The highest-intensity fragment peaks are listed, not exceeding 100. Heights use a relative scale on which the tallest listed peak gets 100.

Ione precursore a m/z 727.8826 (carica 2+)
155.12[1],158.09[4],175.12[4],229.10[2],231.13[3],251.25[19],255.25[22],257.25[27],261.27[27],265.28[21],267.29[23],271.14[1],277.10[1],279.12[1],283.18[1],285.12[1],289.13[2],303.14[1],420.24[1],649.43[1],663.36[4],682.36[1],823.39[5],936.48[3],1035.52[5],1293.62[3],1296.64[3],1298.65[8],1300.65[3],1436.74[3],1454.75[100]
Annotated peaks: y1 +R = 175.12, y10 = 1035.52, b1 +[TMTpro]-D = 420.24, b4 +SGV = 663.36, b5 +C[Carbamidomethyl] = 823.39, b6 +L = 936.48, y1-NH3 = 158.09, precursor = 1454.75
Candidates: {"[TMTpro]-DSGVC[Carbamidomethyl]LLSGSR": "90%"}
PTMs: a TMTpro tag on the N-terminus and carbamidomethylation on C5
Molecular formula: C53[13C]7H104N16[15N]2O21S
Mass error: -0.9 ppm
Bond coverage: 5 of 10
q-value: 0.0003
Protein: Cation-independent mannose-6-phosphate receptor (Igf2r, A0A8C2MX50)
Location: 1853-1863
Taxon: Cricetulus griseus
Precursor neutral mass: 1453.751 Da

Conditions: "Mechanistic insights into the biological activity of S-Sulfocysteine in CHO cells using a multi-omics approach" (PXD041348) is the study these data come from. The sample is from Cricetulus griseus. Sample details: run type: fraction series; strain: CHO-K1 GS; material: cells; extract: tryptic peptides, high pH reversed-phase fraction; fraction: fraction 2. The protease here was trypsin. Spectrometer: timsTOF Pro.